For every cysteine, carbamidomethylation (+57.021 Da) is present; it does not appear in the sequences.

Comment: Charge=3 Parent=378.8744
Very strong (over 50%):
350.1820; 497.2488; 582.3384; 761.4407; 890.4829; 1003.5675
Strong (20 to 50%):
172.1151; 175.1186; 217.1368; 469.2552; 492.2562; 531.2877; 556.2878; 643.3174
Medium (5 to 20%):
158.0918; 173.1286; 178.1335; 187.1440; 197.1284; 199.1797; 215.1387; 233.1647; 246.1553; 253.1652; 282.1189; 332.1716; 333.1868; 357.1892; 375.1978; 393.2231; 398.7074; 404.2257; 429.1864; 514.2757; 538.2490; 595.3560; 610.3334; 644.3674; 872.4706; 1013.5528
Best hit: MIELRPGYR
Probability: 99%
Modified residues: none | Error: -0.2 ppm | Backbone bonds with an ion: 5 of 8 | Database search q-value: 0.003 | Protein match: Ras-related protein rab-39 (rab-39, Q18969) | Residues whose order the peaks leave open: L4-R5, P6-Y8
Explained peaks:
158.0918 y1-NH3
175.1186 y1
217.1368 a2
492.2562 y4
761.4407 y6
872.4706 y7-H2O
890.4829 y7
1003.5675 y8

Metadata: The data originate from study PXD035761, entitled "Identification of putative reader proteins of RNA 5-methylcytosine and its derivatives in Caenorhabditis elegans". The sample derives from Caenorhabditis elegans. Experimental condition: material: whole worm lysate, RNA bait pulldown; time: gravid adult; medium: NGM plates with E. coli HB101. Digestion: trypsin. The instrument used was Q Exactive. Fragment peaks have been charge-reduced to 1+ wherever their charge could be determined.